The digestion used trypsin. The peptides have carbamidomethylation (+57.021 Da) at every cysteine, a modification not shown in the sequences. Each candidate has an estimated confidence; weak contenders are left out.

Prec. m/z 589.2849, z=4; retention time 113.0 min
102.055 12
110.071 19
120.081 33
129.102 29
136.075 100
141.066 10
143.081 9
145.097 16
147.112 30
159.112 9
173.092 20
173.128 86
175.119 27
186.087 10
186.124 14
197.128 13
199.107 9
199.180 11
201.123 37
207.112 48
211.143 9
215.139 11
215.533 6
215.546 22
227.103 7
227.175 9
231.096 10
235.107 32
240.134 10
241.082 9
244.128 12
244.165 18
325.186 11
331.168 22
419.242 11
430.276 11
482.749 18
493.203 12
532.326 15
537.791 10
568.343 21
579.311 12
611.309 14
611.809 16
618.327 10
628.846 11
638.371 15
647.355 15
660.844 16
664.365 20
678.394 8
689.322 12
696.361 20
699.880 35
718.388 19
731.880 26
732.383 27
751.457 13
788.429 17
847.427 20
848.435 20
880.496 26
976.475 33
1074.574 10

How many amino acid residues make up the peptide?
22 residues long.

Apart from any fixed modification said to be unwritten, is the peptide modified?
Yes, modified as follows: oxidation on M12.

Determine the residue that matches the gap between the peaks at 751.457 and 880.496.
A difference of 129.039 is observed; it matches glutamate (E), residue mass 129.043.

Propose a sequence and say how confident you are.
  YAANDDELAAVM(ox)GHEIAHALAR (99%)

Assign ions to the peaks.
immonium E 102.055 | immonium H 110.071 | immonium Y 136.075 | y1 175.119 | a2 207.112 | b2 235.107 | y4 430.276 | y10++ 537.791 | y11-CH4SO++ 579.311 | y11++ 611.309 | y11++ iso1 611.809 | y12-CH4SO++ 628.846 | y6 638.371 | y12++ 660.844 | y13-CH4SO++ 664.365 | y13++ 696.361 | y14-CH4SO++ 699.880 | y14++ 731.880 | y14++ iso1 732.383 | y7 751.457 | y15++ 788.429 | y8 880.496 | y10 1074.574

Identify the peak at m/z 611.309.
The ion y11++ accounts for m/z 611.309: the last 11 residues (MGHEIAHALAR), charge 2+.